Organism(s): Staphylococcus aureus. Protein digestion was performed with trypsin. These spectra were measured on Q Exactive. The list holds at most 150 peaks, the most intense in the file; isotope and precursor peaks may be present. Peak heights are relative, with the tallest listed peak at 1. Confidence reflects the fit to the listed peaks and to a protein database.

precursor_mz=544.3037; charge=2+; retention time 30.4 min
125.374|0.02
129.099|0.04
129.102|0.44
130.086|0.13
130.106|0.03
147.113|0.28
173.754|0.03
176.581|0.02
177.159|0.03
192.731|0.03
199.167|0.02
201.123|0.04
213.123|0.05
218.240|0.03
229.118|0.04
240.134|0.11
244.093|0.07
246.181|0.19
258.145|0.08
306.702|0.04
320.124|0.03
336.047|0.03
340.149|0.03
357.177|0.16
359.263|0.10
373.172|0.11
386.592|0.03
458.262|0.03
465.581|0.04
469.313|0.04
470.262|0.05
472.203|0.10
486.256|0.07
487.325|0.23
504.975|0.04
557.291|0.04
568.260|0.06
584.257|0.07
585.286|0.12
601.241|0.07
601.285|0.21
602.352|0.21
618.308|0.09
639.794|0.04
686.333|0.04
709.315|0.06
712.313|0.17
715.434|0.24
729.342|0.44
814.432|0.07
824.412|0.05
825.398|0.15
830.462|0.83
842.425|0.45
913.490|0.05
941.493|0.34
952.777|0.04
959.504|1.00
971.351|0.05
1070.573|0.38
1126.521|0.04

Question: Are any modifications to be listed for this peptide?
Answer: None to report.

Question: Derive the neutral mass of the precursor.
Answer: 1086.593 Da, obtained as 2 × (m/z − 1.00728).

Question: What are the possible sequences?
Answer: KEDIDQLVK (near certain, 99%)

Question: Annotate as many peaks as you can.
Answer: y1 147.113 | y2 246.181 | y3 359.263 | y4 487.325 | y5 602.352 | y6 715.434 | y7 830.462 | y8 959.504 | b2 258.145 | b3 373.172 | b4 486.256 | b5 601.285 | b6 729.342 | b7 842.425 | b8 941.493 | y1-H2O 129.102 | y1-NH3 130.086 | y4-H2O 469.313 | b2-H2O 240.134 | b5-NH3 584.257 | b6-NH3 712.313 | b7-H2O 824.412 | b7-NH3 825.398 | a4 458.262 | a7 814.432 | int. DI-CO 201.123 | int. DI 229.118 | int. DQ 244.093 | int. IDQ 357.177 | int. IDQL 470.262 | int. DIDQ 472.203 | y1-H2O M+1 130.106